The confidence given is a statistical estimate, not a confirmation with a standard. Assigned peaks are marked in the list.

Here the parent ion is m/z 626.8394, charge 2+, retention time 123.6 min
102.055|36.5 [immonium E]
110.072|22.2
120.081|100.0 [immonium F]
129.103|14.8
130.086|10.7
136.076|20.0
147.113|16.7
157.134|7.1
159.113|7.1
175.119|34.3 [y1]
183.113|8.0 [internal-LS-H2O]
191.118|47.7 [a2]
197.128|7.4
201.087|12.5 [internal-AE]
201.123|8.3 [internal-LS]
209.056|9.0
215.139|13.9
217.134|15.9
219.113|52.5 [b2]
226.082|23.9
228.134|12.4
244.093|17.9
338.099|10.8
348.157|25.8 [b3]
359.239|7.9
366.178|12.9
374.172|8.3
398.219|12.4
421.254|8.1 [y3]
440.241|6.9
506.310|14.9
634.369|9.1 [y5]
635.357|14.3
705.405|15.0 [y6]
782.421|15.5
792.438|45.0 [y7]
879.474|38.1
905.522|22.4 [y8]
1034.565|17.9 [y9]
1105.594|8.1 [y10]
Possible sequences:
  FAELSANVFVR | 99%
PTMs: none | Calculated monoisotopic mass: 1251.6612 Da | Error: +2.5 ppm | Matched intensity: 57% | Backbone bonds with an ion: 8 of 10 | Source protein: Phosphoglucomutase-2 (pgm-2, O45934) | Location: 106-116 | Observed mass: 1251.664 Da

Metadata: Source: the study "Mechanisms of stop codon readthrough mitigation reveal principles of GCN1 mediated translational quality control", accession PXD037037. Species listed for the study: Caenorhabditis elegans and Homo sapiens. Enzymatic digestion was performed using trypsin. For these measurements the instrument was Q Exactive HF and fragmentation was done by HCD.